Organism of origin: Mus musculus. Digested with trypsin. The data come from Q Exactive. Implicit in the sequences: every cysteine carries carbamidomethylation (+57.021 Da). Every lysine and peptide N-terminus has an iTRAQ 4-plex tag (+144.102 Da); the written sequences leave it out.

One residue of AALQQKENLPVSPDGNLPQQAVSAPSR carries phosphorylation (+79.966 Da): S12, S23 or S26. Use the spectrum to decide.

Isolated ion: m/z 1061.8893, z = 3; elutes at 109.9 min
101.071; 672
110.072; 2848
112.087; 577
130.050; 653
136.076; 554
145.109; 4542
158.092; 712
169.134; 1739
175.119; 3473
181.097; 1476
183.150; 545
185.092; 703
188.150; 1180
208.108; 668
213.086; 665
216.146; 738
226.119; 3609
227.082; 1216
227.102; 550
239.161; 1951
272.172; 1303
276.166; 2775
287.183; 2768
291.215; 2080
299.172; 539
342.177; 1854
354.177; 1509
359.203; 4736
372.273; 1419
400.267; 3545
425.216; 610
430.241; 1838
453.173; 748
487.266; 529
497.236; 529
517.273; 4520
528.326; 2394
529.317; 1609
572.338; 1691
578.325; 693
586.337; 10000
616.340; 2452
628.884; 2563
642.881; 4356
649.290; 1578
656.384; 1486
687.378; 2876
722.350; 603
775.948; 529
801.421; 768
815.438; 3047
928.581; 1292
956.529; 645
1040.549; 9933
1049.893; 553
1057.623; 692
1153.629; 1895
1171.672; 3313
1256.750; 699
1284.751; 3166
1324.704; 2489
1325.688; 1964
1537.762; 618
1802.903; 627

Ion(s) y5 at 517.273, y8 at 815.438 and y10 at 1040.549: match for S12, no match for S23. Putting the modification on S12 matches y3 at 359.203, y5 at 517.273 and y10 at 1040.549; putting it on S26 does not. The site is S12, and the peptide is written AALQQKENLPVS[Phospho]PDGNLPQQAVSAPSR.

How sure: 0.99
Assigned peaks:
101.071	imm(Q)
112.087	imm(R-NH3)
145.109	cleaved tag
158.092	y1-NH3
175.119	y1
185.092	int(PS)
188.150	a1
213.086	int(PD)
216.146	b1
226.119	int(PQ)
287.183	b2
299.172	int(QAV)
342.177	y3-NH3
354.177	int(PQQ)
359.203	y3
372.273	a3
400.267	b3
425.216	int(PQQA)
430.241	y4
497.236	int(PDGNL)
517.273	y5
528.326	b4
529.317	b7++
586.337	b8++
616.340	y6
642.881	b9++
656.384	b5
687.378	y7
815.438	y8
928.581	b6
1040.549	y10
1057.623	b7
1153.629	y11
1171.672	b8
1256.750	a9
1284.751	b9
1324.704	y13
1325.688	b22-NH3++